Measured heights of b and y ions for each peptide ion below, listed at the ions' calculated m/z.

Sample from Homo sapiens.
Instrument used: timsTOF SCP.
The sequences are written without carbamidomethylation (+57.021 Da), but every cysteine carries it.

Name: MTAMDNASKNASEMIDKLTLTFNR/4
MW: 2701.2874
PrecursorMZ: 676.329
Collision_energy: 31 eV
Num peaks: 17
233.095 40 b2
304.133 71 b3
436.230 41 y3
496.798 42 y8²⁺
532.729 18 b10²⁺
537.278 76 y4
554.311 47 y9²⁺
568.247 83 b11²⁺
650.362 100 y5
751.410 48 y6
784.411 54 y13²⁺
819.930 36 y14²⁺
855.860 45 b16²⁺
864.494 92 y7
876.951 75 y15²⁺
992.589 32 y8
1351.740 36 y11

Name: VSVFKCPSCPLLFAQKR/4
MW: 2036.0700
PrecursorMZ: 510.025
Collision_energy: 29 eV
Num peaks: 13
303.214 32 y2
325.193 78 y5²⁺
431.272 71 y3
486.803 92 y8²⁺
502.310 34 y4
561.340 62 b5
638.315 49 b11²⁺
649.378 54 y5
658.861 100 y11²⁺
762.462 45 y6
875.546 36 y7
876.458 76 y14²⁺
972.599 10 y8

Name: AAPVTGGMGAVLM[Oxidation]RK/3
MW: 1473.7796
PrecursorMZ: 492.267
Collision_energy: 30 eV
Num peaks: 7
450.249 12 y3
497.272 66 b6
518.276 100 y10²⁺
563.333 64 y4
568.799 36 y11²⁺
790.460 52 y7
978.522 73 y9

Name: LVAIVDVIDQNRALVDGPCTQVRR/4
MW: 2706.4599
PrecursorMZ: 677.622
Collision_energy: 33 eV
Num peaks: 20
213.160 43 b2
284.197 100 b3
330.201 41 y5²⁺
331.220 32 y2
397.281 47 b4
410.216 16 y6²⁺
458.743 39 y7²⁺
487.253 70 y8²⁺
496.349 11 b5
594.301 29 y10²⁺
611.376 14 b6
650.843 26 y11²⁺
659.395 5 y5
760.943 34 b14²⁺
764.412 24 y13²⁺
819.425 20 y6
821.434 46 y14²⁺
885.463 60 y15²⁺
973.500 14 y8
1139.597 17 b21²⁺

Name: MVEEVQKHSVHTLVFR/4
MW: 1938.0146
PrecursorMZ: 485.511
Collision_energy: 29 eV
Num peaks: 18
322.187 18 y2
360.159 17 b3
386.727 58 y6²⁺
421.256 26 y3
479.777 39 y8²⁺
489.201 19 b4
491.245 25 b8²⁺
534.340 66 y4
548.307 54 y9²⁺
612.354 63 y10²⁺
635.388 100 y5
676.383 50 y11²⁺
703.348 24 b12²⁺
772.446 35 y6
871.515 38 y7
958.547 37 y8
1095.606 19 y9
1223.701 17 y10

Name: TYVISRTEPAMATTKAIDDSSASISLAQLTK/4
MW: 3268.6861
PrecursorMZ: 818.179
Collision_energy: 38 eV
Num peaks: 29
248.160 16 y2
265.118 15 b2
361.245 10 y3
364.187 2 b3
475.751 12 b8²⁺
489.303 9 y4
524.277 17 b9²⁺
559.796 8 b10²⁺
560.340 35 y5
564.303 17 b5
625.316 13 b11²⁺
673.424 28 y6
711.358 2 b13²⁺
720.404 10 b6
760.456 100 y7
821.452 7 b7
825.930 19 b15²⁺
861.448 22 b16²⁺
873.540 8 y8
917.990 15 b17²⁺
924.999 6 y18²⁺
950.494 2 b8
960.572 11 y9
975.504 12 b18²⁺
1031.609 8 y10
1112.080 11 y22²⁺
1118.584 6 b10
1118.642 2 y11
1320.662 5 b12

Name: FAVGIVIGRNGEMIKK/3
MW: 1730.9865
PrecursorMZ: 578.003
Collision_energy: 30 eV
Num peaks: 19
275.208 27 y2
318.181 30 b3
375.203 12 b4
388.292 36 y3
488.287 27 b5
516.785 37 y9²⁺
519.332 18 y4
573.327 26 y10²⁺
587.355 17 b6
622.861 30 y11²⁺
648.375 11 y5
679.403 82 y12²⁺
700.439 33 b7
707.914 100 y13²⁺
757.448 33 y14²⁺
757.461 35 b8
792.966 48 y15²⁺
793.448 27 b15²⁺
1032.562 19 y9

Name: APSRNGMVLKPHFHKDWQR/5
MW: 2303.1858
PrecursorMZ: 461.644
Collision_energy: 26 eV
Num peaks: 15
407.205 39 b8²⁺
435.222 7 y6²⁺
489.257 38 y3
508.757 47 y7²⁺
577.286 13 y8²⁺
583.295 30 b6
604.284 100 y4
625.812 72 y9²⁺
689.860 22 y10²⁺
714.335 25 b7
732.379 29 y5
746.402 33 y11²⁺
869.438 33 y6
1016.506 10 y7
1054.583 10 b10

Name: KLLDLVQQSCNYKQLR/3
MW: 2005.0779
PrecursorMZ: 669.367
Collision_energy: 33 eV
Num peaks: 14
355.270 82 b3
416.262 71 y3
470.297 34 b4
534.766 66 y8²⁺
544.357 26 y4
583.381 78 b5
598.796 39 y9²⁺
682.450 83 b6
707.420 30 y5
768.901 23 y12²⁺
821.463 39 y6
826.415 100 y13²⁺
882.957 63 y14²⁺
939.499 46 y15²⁺